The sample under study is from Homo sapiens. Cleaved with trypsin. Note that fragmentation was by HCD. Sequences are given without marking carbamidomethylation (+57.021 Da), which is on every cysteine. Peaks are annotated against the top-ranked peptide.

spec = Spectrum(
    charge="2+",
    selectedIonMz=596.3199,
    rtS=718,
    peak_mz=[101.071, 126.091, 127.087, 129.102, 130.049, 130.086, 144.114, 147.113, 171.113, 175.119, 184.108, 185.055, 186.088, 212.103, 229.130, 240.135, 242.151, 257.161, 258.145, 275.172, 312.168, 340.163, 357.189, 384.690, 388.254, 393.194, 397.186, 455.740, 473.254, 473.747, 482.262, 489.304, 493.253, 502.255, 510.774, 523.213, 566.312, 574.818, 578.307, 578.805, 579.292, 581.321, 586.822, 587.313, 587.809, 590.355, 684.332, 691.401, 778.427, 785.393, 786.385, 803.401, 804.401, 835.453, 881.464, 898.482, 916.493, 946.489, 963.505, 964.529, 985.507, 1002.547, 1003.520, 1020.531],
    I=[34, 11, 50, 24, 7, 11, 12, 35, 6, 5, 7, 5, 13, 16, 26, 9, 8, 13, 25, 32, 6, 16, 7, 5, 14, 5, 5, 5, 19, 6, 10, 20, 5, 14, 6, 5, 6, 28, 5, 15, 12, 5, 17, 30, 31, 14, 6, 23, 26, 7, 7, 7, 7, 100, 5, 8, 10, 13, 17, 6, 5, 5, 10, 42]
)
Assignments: 101.07 -> Imm-Q, 129.10 -> y1-H2O, 130.09 -> y1-NH3, 144.11 -> a1, 147.11 -> y1, 186.09 -> internal-GQ, 212.10 -> b2-NH3, 229.13 -> b2, 242.15 -> internal-LQ, 257.16 -> y2-H2O, 258.15 -> y2-NH3, 275.17 -> y2, 340.16 -> b3-NH3, 357.19 -> b3, 388.25 -> y3, 397.19 -> b4-NH3, 473.25 -> y9-H2O 2+, 473.75 -> y9-NH3 2+, 482.26 -> y9 2+, 489.30 -> y4, 502.26 -> y10-NH3 2+, 510.77 -> y10 2+, 587.31 -> p-H2O 2+, 587.81 -> p-NH3 2+, 590.36 -> y5, 691.40 -> y6, 778.43 -> y7, 786.39 -> b8-H2O, 835.45 -> y8, 946.49 -> y9-NH3, 963.51 -> y9, 1003.52 -> y10-NH3, 1020.53 -> y10
Top candidate: (carb)-KGQGSTTTLQK - high
Precursor mass error: -0.2 ppm
Cleavages seen: 10 of 10
Protein: Thyroglobulin (TG, P01266)
Residues whose order the peaks leave open: none